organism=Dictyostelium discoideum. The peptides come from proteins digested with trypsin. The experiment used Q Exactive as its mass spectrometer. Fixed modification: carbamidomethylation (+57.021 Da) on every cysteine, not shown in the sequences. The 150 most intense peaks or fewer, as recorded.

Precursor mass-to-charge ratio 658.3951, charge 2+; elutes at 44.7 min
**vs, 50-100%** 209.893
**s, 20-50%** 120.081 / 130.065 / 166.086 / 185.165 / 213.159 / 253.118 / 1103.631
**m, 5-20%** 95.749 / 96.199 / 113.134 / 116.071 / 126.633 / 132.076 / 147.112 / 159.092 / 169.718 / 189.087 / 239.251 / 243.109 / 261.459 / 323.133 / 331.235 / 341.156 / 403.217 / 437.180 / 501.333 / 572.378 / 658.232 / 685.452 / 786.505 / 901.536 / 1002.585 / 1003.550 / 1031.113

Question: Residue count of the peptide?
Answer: 13 residues in total.

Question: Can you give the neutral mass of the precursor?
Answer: Neutral mass = 2 × (m/z − 1.00728) = 1314.776 Da.

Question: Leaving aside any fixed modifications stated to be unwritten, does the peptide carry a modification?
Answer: No reportable modification.

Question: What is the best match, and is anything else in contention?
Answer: VLTTDTLAGIAIK
Chance of being right: 0.99

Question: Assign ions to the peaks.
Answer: 147.112 [y1]; 185.165 [a2]; 213.159 [b2]; 331.235 [y3]; 501.333 [y5]; 572.378 [y6]; 685.452 [y7]; 786.505 [y8]; 901.536 [y9]; 1002.585 [y10]; 1103.631 [y11]

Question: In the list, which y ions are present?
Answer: y1, y3, y5, y6, y7, y8, y9, y10 and y11.

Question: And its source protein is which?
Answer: PH domain-containing protein (DDB_G0293644, Q54BF7), residues 345 to 357.

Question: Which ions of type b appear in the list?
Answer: b2.